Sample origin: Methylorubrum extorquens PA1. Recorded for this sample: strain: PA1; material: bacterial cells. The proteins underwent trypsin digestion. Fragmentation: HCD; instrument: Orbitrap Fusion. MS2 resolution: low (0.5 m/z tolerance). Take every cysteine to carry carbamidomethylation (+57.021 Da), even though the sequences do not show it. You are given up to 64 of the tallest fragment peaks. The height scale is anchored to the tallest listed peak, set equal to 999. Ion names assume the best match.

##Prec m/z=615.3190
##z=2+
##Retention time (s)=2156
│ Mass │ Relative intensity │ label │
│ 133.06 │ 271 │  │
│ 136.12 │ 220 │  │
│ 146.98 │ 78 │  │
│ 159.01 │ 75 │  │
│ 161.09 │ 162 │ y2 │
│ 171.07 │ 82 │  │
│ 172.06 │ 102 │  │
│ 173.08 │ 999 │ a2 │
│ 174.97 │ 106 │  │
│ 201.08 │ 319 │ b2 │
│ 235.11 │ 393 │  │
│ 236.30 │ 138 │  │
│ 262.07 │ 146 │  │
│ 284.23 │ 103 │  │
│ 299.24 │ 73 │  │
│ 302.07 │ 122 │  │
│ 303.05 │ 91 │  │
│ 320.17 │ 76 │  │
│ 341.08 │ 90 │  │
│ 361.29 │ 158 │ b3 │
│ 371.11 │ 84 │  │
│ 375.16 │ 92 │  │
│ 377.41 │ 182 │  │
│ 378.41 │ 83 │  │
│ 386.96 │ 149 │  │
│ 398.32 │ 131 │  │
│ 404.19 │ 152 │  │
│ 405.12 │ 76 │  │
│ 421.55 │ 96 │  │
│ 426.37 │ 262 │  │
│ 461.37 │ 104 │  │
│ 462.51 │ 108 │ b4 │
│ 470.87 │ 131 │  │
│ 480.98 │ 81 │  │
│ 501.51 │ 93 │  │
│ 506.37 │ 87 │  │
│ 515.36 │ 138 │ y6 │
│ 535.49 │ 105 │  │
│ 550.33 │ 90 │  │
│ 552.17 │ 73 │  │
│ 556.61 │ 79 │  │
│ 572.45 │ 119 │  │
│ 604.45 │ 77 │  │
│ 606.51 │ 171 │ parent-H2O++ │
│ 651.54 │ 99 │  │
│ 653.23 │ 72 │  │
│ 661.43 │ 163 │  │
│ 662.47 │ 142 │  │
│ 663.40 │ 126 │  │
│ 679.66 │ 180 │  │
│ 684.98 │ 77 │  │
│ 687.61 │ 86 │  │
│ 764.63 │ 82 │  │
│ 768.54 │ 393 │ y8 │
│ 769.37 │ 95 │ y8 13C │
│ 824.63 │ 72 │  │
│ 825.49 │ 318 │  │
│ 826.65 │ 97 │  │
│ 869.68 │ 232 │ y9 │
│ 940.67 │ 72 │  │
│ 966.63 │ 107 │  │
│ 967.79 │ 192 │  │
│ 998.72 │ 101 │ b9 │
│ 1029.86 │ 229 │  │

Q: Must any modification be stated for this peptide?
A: No, none to report.

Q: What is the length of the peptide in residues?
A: The peptide has 12 residues.

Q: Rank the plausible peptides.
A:
#1 SICTPRPVSAAA (99%)

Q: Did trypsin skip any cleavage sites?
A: There are none.

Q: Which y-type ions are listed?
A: y2, y6, y8 and y9.

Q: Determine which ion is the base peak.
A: The peak at m/z 173.08 is the ion a2, which here means the first 2 residues (SI), charge 1+, minus CO.

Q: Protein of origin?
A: Acyl-[acyl-carrier-protein]--UDP-N-acetylglucosamine O-acyltransferase (lpxA, B7KUW6), residues 257 to 268.